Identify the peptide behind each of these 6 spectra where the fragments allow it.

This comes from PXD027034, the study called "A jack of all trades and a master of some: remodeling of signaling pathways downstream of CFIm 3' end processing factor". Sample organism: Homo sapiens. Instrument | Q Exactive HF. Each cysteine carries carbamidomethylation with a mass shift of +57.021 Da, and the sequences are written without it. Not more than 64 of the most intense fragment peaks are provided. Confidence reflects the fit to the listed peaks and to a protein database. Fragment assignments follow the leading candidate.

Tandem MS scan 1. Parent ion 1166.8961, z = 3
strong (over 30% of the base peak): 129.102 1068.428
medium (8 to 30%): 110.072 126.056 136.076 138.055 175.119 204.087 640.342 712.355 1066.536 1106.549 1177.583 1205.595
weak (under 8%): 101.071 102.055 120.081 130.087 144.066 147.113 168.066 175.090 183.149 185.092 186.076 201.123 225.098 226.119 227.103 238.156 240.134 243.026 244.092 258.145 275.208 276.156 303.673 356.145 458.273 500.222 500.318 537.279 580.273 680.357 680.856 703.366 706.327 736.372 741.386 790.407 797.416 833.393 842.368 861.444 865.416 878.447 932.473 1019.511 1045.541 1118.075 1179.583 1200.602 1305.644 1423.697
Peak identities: no assignments
Proposed sequence: not identified

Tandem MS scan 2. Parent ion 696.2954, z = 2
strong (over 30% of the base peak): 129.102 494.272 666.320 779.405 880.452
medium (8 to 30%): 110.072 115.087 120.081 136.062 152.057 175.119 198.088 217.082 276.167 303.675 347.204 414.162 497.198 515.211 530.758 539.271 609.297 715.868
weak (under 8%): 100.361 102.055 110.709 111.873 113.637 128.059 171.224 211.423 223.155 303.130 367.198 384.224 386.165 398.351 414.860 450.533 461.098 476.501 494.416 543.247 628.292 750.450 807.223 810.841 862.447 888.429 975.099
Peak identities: no assignments
Proposed sequence: no reliable match

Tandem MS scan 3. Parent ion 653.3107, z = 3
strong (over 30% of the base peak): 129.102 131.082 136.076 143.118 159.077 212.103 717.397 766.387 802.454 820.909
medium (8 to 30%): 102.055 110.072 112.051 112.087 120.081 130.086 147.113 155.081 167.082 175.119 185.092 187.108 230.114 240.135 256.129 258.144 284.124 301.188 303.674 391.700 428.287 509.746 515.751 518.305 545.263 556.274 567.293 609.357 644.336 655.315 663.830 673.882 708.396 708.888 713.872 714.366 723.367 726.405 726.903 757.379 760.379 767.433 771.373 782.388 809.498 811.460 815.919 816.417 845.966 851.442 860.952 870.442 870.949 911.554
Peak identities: no assignments
Proposed sequence: none found

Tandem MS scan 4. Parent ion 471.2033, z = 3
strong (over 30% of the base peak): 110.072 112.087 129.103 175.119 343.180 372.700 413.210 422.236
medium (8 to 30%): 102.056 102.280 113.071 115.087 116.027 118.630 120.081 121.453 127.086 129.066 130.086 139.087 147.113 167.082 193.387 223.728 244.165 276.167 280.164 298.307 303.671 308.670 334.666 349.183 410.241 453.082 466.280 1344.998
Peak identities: no assignments
Proposed sequence: not identified

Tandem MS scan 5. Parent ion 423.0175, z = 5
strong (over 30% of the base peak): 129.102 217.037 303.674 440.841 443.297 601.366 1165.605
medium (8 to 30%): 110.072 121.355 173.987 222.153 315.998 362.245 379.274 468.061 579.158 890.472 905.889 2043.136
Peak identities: no assignments
Proposed sequence: no peptide assigned

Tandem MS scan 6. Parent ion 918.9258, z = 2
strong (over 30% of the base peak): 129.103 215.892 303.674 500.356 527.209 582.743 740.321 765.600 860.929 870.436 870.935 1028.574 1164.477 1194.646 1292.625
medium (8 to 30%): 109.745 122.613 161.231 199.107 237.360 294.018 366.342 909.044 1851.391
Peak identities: no assignments
Proposed sequence: unassigned